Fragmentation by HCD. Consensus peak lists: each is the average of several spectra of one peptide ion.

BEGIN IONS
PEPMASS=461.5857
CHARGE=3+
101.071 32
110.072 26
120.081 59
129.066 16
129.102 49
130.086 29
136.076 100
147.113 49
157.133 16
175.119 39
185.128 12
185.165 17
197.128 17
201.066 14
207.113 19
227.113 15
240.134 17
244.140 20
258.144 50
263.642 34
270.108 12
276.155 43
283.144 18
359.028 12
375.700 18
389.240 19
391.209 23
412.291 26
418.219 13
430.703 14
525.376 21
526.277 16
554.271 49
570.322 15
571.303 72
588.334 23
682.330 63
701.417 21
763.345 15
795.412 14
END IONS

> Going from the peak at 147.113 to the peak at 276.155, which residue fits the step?
They sit 129.042 apart, and that matches glutamate (E) (residue mass 129.043).

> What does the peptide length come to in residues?
A total of 11 residues.

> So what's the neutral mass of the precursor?
That works out to 1381.735 Da: (m/z − 1.00728) × 3.

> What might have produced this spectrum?
SRFYQLQAIEK (confident, 99%)

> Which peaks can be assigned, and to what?
101.071 -> immonium Q | 120.081 -> immonium F | 129.102 -> y1-H2O | 130.086 -> y1-NH3 | 136.076 -> immonium Y | 147.113 -> y1 | 157.133 -> internal AI-CO | 185.128 -> internal AI | 227.113 -> b2-NH3 | 244.140 -> b2 | 258.144 -> y2-H2O | 276.155 -> y2 | 389.240 -> y3 | 391.209 -> b3 | 526.277 -> a4 | 554.271 -> b4 | 571.303 -> y5-NH3 | 588.334 -> y5 | 682.330 -> b5 | 701.417 -> y6 | 795.412 -> b6

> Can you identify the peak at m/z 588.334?
m/z: 588.334 | Ion: y5 | Description: the last 5 residues (QAIEK), charge 1+

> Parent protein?
GTPase HflX (hflX, P25519), residues 381 to 391.

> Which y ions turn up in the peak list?
y1, y2, y3, y5 and y6.